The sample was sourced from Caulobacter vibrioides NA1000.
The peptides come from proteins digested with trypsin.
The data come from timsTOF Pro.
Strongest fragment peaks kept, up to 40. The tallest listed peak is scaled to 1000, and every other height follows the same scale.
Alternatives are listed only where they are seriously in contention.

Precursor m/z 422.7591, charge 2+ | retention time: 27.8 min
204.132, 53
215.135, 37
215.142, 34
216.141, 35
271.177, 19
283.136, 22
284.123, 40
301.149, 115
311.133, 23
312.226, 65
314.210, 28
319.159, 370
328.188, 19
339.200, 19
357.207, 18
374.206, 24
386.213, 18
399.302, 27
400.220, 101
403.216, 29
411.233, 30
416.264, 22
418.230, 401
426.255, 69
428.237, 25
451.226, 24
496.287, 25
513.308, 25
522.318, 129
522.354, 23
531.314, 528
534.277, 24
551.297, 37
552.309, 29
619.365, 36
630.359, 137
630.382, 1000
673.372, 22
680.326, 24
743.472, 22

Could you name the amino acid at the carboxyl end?
That is lysine (K).

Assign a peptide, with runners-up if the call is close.
TLVLVDGK - 99%

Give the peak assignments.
[(630.382, "y6"), (531.314, "y5"), (418.230, "y4"), (319.159, "y3"), (301.149, "y3-H2O"), (400.220, "y4-H2O"), (312.226, "internal-VLV"), (204.132, "y2"), (215.142, "b2"), (314.210, "b3"), (513.308, "y5-H2O"), (743.472, "y7"), (328.188, "internal-LVD")]

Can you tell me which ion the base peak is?
That's y6 at m/z 630.382, in other words the last 6 residues (VLVDGK), charge 1+.

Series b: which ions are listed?
b2 and b3.